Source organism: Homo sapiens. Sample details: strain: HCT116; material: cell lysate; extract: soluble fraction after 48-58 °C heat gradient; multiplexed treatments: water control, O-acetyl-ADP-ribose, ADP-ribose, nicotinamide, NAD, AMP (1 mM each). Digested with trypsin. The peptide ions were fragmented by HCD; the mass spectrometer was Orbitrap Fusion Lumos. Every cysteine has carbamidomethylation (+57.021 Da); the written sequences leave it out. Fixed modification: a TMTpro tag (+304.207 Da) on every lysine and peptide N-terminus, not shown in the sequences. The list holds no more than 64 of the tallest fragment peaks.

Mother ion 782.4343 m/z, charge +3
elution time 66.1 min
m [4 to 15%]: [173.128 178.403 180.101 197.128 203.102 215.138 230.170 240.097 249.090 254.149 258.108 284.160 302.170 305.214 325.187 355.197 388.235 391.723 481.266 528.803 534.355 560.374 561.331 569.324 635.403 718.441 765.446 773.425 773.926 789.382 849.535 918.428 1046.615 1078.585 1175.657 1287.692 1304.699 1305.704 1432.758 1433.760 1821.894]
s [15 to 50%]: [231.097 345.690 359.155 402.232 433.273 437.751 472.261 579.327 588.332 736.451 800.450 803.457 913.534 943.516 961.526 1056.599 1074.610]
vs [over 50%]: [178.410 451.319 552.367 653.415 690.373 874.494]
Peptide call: QQEIASITEQLM(+15.99)TTK
P(correct): 99%
Other possibilities: -
PTMs: oxidation on M12
Elemental formula: C88[13C]14H175N21[15N]4O34S
Monoisotopic mass: 2344.2805 Da
Explained intensity: 67%
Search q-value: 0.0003
Protein match: Telomere-associated protein RIF1 (RIF1, Q5UIP0)
Stretches of unproven order: none
Matched peaks:
| m/z | ion |
|---|---|
| 197.128 | int. IT-H2O |
| 203.102 | int. TT |
| 215.138 | int. IT |
| 231.097 | int. TE |
| 240.097 | int. QE-H2O |
| 249.090 | int. M(+15.99)T |
| 258.108 | int. QE |
| 284.160 | int. SIT-H2O |
| 302.170 | int. SIT |
| 305.214 | tag ion |
| 359.155 | int. TEQ |
| 391.723 | y4-H2O++ |
| 433.273 | b1 |
| 451.319 | y1 |
| 534.355 | y2-H2O |
| 552.367 | y2 |
| 561.331 | b2 |
| 635.403 | y3-H2O |
| 653.415 | y3 |
| 690.373 | b3 |
| 736.451 | y4-CH4SO |
| 800.450 | y4 |
| 803.457 | b4 |
| 849.535 | y5-CH4SO |
| 874.494 | b5 |
| 913.534 | y5 |
| 943.516 | b6-H2O |
| 961.526 | b6 |
| 1046.615 | a7 |
| 1056.599 | b7-H2O |
| 1074.610 | b7 |
| 1175.657 | b8 |
| 1304.699 | b9 |
| 1305.704 | b9 M+1 |
| 1432.758 | b10 |
| 1433.760 | b10 M+1 |